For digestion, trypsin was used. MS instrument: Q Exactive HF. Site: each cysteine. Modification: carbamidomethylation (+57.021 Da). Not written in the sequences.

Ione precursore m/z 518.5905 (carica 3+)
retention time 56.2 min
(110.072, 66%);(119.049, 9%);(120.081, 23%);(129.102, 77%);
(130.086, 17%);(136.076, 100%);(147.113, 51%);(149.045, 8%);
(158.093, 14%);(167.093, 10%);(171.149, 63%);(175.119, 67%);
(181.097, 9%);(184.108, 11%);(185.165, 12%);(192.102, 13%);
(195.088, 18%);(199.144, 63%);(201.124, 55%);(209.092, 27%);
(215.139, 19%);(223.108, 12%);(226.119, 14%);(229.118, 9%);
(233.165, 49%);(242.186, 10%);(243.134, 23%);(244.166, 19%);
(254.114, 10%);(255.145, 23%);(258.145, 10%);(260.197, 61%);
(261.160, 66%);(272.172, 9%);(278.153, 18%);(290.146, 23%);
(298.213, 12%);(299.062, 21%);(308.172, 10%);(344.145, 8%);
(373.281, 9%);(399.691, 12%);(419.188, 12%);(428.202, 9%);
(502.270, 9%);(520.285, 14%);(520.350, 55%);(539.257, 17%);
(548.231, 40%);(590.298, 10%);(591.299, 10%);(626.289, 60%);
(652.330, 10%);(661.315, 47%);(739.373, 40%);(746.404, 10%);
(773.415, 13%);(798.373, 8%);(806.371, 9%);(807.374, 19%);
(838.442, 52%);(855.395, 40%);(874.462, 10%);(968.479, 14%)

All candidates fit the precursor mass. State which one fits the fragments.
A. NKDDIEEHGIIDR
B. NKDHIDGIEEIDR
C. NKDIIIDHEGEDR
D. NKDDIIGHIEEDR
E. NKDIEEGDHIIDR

The answer is NKDDIIGHIEEDR, option D.

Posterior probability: 99%
Peaks accounted for: [(175.119, "y(1)"), (290.146, "y(2)"), (419.188, "y(3)"), (548.231, "y(4)"), (661.315, "y(5)"), (798.373, "y(6)"), (399.691, "y(6)++"), (855.395, "y(7)"), (428.202, "y(7)++"), (968.479, "y(8)"), (158.093, "y(1)-NH3"), (226.119, "b(2)-NH3"), (308.172, "int(IGH)"), (344.145, "int(DDI)"), (110.072, "imm. H")]
Further peaks fit a co-eluting peptide: VVVLSGGYSR [z=2] - b(2) 199.144, b(3) 298.213, y(5) 539.257, y(6) 626.289, y(7) 739.373, y(8) 838.442